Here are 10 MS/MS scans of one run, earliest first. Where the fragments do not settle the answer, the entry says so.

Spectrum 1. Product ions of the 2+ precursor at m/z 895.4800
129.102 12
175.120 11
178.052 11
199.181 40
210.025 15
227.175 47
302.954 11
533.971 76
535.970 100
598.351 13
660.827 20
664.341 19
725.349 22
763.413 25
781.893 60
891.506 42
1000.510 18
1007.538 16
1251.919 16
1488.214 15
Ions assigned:
y1 175.12
y6 664.34
y7 763.41
y8 891.51
y12++ 660.83
y13++ 725.35
y14++ 781.89
b2 227.18
b5 598.35
a2 199.18
Ranked matches: {"LIIEENADKVAEFAAR as its M+1 isotope": 0.99}

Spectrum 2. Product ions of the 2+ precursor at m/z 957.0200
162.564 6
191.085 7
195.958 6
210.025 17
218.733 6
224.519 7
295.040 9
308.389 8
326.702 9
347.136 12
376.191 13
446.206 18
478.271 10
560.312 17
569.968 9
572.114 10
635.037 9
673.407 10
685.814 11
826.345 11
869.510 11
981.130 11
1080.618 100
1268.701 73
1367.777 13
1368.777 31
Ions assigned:
y3 376.19
y5 560.31
y6 673.41
y8 869.51
y10 1080.62
y12 1268.70
y13 1367.78
internal-SMQ 347.14
internal-VSMQ 446.21
y13 M+1 1368.78
Ranked matches: {"VVSMQVSTPNPVLALSNR as its M+1 isotope": 0.90}

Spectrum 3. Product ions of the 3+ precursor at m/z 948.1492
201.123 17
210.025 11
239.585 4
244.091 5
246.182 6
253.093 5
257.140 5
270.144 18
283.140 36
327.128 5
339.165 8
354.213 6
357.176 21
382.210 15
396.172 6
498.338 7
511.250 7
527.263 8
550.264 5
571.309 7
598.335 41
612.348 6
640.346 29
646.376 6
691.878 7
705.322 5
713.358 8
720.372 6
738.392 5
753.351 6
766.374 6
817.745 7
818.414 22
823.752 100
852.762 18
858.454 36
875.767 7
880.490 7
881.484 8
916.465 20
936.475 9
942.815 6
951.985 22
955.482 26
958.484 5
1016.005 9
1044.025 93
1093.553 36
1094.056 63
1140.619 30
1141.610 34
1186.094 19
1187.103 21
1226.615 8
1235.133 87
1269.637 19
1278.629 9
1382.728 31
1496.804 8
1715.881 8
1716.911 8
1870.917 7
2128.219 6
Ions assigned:
y4 598.34
y5 713.36
y7 955.48
y9 1140.62
y10 1269.64
y11 1382.73
y11++ 691.88
y14 1715.88
y14++ 858.45
y18++ 1044.03
y19++ 1093.55
y21++ 1186.09
b2 201.12
b3-H2O 270.14
b4-H2O 357.18
b6-H2O 511.25
b19-NH3 1870.92
internal-AN(+0.98)G 244.09
internal-PGQ 283.14
internal-PGQV 382.21
y19++ M+1 1094.06
Ranked matches: {"ISSSPGQVGQAN(+0.98)GYILEGKELDFYLR": 0.85, "anything else": 0.15}

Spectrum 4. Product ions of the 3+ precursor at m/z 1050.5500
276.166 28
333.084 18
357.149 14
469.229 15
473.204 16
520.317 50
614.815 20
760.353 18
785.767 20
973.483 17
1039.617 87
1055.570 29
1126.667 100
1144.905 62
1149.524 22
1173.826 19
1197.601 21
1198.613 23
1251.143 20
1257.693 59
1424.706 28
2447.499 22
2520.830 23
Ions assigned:
y9 1039.62
y9++ 520.32
y10 1126.67
y11 1257.69
b10 1197.60
internal-PEEL 469.23
b10 M+1 1198.61
Ranked matches: {"IFDIC(+57.02)LQGHLPEPEELMSPADNILLKR as its M+1 isotope": 0.60, "anything else": 0.40}

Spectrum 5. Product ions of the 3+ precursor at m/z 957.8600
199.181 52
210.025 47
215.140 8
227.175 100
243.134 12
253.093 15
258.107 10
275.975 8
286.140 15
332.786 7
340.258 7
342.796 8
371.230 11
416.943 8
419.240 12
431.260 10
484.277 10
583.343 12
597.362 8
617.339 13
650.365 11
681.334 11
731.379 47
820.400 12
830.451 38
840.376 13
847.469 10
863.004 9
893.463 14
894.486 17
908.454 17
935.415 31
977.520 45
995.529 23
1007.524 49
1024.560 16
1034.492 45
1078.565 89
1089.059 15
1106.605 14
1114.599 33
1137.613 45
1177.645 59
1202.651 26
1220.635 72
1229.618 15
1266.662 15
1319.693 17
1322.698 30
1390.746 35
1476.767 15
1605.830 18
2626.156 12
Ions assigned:
y4 431.26
y5 617.34
y6 731.38
y7 830.45
y8 977.52
y9 1078.57
y10 1177.65
y13 1476.77
y14 1605.83
y21++ 1137.61
y24++ 1322.70
b2 227.18
b3 340.26
b5 597.36
b10 1024.56
b16++ 847.47
b10-NH3 1007.52
a2 199.18
internal-LE-CO 215.14
internal-LE 243.13
internal-EQ 258.11
internal-VDA 286.14
internal-LKE 371.23
internal-LLEQ 484.28
Ranked matches: {"LLLEQVDAAALKEGEIVTFVNWGNIK as its M+1 isotope": 0.99}

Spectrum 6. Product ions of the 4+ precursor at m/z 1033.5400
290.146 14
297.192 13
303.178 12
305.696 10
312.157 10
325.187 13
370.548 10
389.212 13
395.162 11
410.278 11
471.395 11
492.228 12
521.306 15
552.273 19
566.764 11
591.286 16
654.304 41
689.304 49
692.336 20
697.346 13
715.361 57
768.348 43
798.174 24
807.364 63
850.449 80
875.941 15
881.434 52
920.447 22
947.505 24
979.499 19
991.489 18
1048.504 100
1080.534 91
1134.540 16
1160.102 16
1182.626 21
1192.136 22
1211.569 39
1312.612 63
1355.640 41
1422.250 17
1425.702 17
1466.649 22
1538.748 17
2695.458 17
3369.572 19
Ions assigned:
y4 492.23
y5 591.29
y6 692.34
y7 807.36
y8 920.45
y9 991.49
y10 1048.50
y11 1211.57
y12 1312.61
y13 1425.70
b16-NH3++ 947.51
b21-NH3++ 1182.63
internal-PGGL 325.19
Ranked matches: {"QLDAPLFTVWLDRNLQIAQGTPGGLITYGAIDTVNC(+57.02)AK as its M+1 isotope": 0.55, "QLDAPLFTVWLDRN(+0.98)LQIAQGTPGGLITYGAIDTVNC(+57.02)AK": 0.15, "Q(+0.98)LDAPLFTVWLDRNLQIAQGTPGGLITYGAIDTVNC(+57.02)AK": 0.10, "anything else": 0.20}

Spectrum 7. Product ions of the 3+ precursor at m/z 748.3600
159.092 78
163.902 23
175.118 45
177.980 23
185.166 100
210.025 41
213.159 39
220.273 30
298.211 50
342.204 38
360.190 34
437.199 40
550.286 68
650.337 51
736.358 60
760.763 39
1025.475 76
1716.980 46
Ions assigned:
y1 175.12
y3 437.20
y4 550.29
y5 736.36
y8 1025.48
b2 213.16
b3 342.20
a2 185.17
internal-PVY 360.19
W immonium 159.09
Ranked matches: {"VIEPVYMAQWGTMWIMMR as its M+1 isotope": 0.85, "VIEPVYMAQ(+0.98)WGTMWIMMR": 0.05}

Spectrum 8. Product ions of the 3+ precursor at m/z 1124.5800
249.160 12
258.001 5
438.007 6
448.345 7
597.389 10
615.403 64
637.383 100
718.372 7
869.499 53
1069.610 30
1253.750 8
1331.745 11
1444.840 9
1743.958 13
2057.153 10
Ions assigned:
y7 869.50
y9 1069.61
y11 1331.75
y12 1444.84
y15 1743.96
b6 718.37
a2 249.16
Ranked matches: {"LYNLDVFEYELNNPMALYVSIPYILAHR as its M+1 isotope": 0.50, "LYNLDVFEYELNN(+0.98)PMALYVSIPYILAHR": 0.05, "anything else": 0.45}

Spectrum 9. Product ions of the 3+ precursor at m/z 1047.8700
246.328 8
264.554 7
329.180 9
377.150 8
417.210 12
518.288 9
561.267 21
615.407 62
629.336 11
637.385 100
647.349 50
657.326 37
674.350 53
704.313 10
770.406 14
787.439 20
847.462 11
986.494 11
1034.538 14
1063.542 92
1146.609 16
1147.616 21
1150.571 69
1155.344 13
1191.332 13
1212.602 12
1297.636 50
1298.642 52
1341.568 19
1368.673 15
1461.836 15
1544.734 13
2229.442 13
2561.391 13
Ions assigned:
y10 1063.54
y11 1150.57
y12 1297.64
y13 1368.67
b5 561.27
b6 674.35
b7 787.44
y3-H2O 329.18
b6-NH3 657.33
b7-NH3 770.41
b11-NH3 1212.60
y12 M+1 1298.64
Ranked matches: {"ALDFNIILDDVSLTELAFSPQYSAAVEAK as its M+1 isotope": 0.90}

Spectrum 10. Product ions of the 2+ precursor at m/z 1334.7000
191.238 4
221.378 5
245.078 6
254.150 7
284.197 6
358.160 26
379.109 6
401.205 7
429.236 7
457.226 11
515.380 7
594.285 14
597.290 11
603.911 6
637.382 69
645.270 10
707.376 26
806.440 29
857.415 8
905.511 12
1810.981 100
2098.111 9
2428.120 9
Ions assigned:
y5 594.29
y6 707.38
y7 806.44
y8 905.51
y16 1810.98
y19 2098.11
b4 457.23
b8 857.42
a4 429.24
internal-DE 245.08
internal-DEL 358.16
internal-ELSA 401.21
Ranked matches: {"IVDELSAEPGYLTNFIVVLFDNAK as its M+1 isotope": 0.90}

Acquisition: Taxon: Caenorhabditis elegans. Sample details: material: whole worms; extract: tryptic digest of worm lysate. The sample was digested using trypsin. Acquisition instrument: Q Exactive.